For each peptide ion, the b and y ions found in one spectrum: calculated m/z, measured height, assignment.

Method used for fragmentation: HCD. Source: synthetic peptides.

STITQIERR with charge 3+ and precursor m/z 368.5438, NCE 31
166.114 6 y2++
175.119 21 y1
189.087 13 b2
287.177 3 y4++
331.220 15 y2
351.206 12 y5++
401.730 96 y6++
458.272 100 y7++
460.263 3 y3
508.796 20 y8++
573.347 4 y4
701.405 2 y5
802.453 3 y6

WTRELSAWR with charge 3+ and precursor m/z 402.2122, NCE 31
175.119 18 y1
216.621 1 y3++
260.137 1 y4++
287.143 1 b4++
361.198 15 y2
387.201 3 b6++
432.235 18 y3
444.235 1 b3
459.251 9 y7++
509.775 100 y8++
519.267 32 y4
573.278 3 b4
632.352 7 y5
686.362 1 b5
761.394 10 y6
773.394 1 b6
844.431 3 b7

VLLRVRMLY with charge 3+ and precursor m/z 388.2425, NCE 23
182.081 4 y1
213.160 4 b2
295.165 1 y2
369.261 1 b6++
419.242 1 y6++
434.781 2 b7++
475.784 69 y7++
491.323 11 b8++
532.326 100 y8++
681.375 1 y5